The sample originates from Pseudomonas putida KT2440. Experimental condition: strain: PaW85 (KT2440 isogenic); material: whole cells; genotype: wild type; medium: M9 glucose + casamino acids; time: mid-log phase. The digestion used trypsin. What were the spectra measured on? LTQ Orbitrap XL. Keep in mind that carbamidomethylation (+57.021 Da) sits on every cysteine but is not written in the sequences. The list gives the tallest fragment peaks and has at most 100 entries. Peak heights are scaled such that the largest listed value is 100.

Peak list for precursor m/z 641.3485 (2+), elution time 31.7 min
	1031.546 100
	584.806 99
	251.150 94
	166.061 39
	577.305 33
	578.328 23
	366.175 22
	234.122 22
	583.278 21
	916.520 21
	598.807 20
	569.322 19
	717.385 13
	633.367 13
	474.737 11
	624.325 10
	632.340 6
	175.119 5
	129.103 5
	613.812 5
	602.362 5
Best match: IHDAKDLEGRK, 0.99
Molecular formula: C54H92N18O18; Theoretical neutral mass: 1280.6837 Da; Precursor error: -1.0 ppm; Explained intensity: 62%; Stretches of unproven order: A4-K5, L7-K11
Interpreted peaks: 129.103 = y1-H2O, 251.150 = b2, 366.175 = b3, 584.806 = y10²⁺, 602.362 = y5, 632.340 = p-H2O²⁺, 717.385 = y6, 916.520 = y8, 1031.546 = y9